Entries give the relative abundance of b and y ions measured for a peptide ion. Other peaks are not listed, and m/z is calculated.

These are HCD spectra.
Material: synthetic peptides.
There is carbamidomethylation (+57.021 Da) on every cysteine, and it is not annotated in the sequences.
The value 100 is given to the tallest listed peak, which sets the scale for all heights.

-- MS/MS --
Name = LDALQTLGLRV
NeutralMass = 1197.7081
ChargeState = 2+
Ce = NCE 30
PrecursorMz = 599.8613
m/z;Abundance (%);Ion
118.086;2.00;y1
229.118;58.98;b2
274.187;13.00;y2
300.155;98.00;b3
387.271;6.00;y3
393.745;6.00;y7 2+
413.239;13.00;b4
444.293;52.00;y4
541.298;5.00;b5
557.377;30.00;y5
642.346;5.00;b6
658.425;87.01;y6
786.483;100.00;y7
899.567;31.01;y8
970.604;29.00;y9
1085.631;16.00;y10

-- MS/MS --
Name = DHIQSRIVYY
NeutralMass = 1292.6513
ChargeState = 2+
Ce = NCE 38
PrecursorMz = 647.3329
m/z;Abundance (%);Ion
182.081;10.00;y1
253.093;100.00;b2
345.145;7.00;y2
366.177;13.00;b3
369.188;22.00;b6 2+
425.730;9.00;b7 2+
475.264;3.00;b8 2+
494.236;2.00;b4
589.819;2.00;y9 2+
713.398;3.00;y5
737.369;7.00;b6
800.430;11.00;y6
850.453;5.00;b7
928.489;37.99;y7
949.521;4.00;b8
1041.573;38.99;y8

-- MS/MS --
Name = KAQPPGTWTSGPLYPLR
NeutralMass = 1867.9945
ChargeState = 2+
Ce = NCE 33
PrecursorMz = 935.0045
m/z;Abundance (%);Ion
175.119;7.00;y1
200.139;5.00;b2
288.203;2.00;y2
328.198;23.00;b3
385.256;15.00;y3
425.251;4.00;b4
548.319;2.00;y4
722.883;9.00;y13 2+
758.456;4.00;y6
771.409;100.00;y14 2+
815.477;8.00;y7
902.509;10.00;y8
1003.557;12.00;y9
1189.636;8.00;y10
1290.684;3.00;y11
1347.706;7.00;y12
1444.758;22.00;y13
1541.811;27.00;y14

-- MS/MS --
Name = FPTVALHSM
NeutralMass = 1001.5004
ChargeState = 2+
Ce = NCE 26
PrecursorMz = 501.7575
m/z;Abundance (%);Ion
150.058;3.00;y1
237.090;10.00;y2
245.128;18.99;b2
329.173;1.00;y6 2+
346.176;5.00;b3
374.149;9.00;y3
379.697;3.00;y7 2+
383.716;7.00;b7 2+
427.232;13.00;b8 2+
428.223;100.00;y8 2+
445.245;6.00;b4
487.233;4.00;y4
516.282;2.00;b5
558.270;22.00;y5
629.366;3.00;b6
657.339;17.00;y6
758.387;43.99;y7
766.425;6.00;b7
855.439;13.00;y8

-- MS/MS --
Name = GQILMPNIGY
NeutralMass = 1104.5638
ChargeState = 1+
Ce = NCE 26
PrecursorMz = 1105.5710
m/z;Abundance (%);Ion
186.087;2.00;b2
299.171;7.00;b3
352.187;2.00;y3
412.255;12.00;b4
543.296;14.00;b5
563.282;100.00;y5
694.323;15.00;y6
754.392;3.00;b7
807.407;3.00;y7
867.476;14.00;b8
924.497;2.00;b9

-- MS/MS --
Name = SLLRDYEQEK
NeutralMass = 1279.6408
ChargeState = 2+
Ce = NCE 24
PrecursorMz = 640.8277
m/z;Abundance (%);Ion
147.113;56.01;y1
201.123;10.00;b2
276.155;39.99;y2
404.214;31.01;y3
503.254;6.00;b8 2+
533.257;6.00;y4
540.770;6.00;y8 2+
567.775;16.00;b9 2+
585.336;50.00;b5
696.320;40.99;y5
748.399;14.00;b6
811.347;5.00;y6
877.441;85.99;b7
1005.500;68.99;b8
1134.543;100.00;b9

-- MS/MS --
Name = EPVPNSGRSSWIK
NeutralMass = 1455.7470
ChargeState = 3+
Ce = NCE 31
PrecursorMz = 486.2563
m/z;Abundance (%);Ion
147.113;8.00;y1
260.197;3.00;y2
460.751;4.00;y8 2+
517.773;13.00;y9 2+
566.299;100.00;y10 2+
615.833;8.00;y11 2+
920.495;3.00;y8
1034.538;3.00;y9